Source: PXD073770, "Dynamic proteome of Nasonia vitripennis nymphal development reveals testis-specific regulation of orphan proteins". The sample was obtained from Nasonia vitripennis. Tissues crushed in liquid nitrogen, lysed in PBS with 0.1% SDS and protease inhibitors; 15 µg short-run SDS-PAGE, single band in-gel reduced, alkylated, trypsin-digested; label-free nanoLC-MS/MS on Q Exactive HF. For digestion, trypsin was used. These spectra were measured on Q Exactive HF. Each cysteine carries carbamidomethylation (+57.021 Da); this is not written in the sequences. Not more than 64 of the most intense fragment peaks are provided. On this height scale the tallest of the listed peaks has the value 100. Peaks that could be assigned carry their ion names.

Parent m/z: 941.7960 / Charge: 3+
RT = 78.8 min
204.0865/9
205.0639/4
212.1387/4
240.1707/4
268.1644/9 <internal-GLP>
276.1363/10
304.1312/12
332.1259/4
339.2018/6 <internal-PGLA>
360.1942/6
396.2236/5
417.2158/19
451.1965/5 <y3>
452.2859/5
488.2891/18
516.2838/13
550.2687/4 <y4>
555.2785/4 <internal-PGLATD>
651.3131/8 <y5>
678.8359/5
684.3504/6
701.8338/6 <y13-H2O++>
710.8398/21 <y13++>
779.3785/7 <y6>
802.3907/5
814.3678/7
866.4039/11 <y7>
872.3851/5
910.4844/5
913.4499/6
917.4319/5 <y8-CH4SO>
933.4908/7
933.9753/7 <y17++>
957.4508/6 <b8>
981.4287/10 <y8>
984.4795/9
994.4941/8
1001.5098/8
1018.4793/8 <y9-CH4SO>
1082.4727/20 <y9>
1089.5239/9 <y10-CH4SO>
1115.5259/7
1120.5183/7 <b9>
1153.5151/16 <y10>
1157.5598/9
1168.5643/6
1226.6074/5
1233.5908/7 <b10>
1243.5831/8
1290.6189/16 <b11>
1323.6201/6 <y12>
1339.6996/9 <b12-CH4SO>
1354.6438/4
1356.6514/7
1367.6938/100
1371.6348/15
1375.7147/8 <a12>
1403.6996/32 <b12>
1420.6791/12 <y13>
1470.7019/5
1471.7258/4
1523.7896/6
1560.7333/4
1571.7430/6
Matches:
1. IYEM(ox)GPHLYLGLPGLATDSQTVM(ox)ER	almost certain, 99%
Elemental formula: C124H195N31O40S2
Precursor error: +1.5 ppm
Cleavages seen: 14 of 24
Observed mass: 2822.366 Da
Residues whose order the peaks leave open: I1-L8, G14-L15, M23-R25
Looks chimeric with: LVM(ox)GVPLYGQSFSLAER (2+, m/z 941.99): 360.1942 b3, 417.2158 b4, 516.2838 b5, 994.4941 y9, 1157.5598 y10, 1367.6938 y12, 1523.7896 y14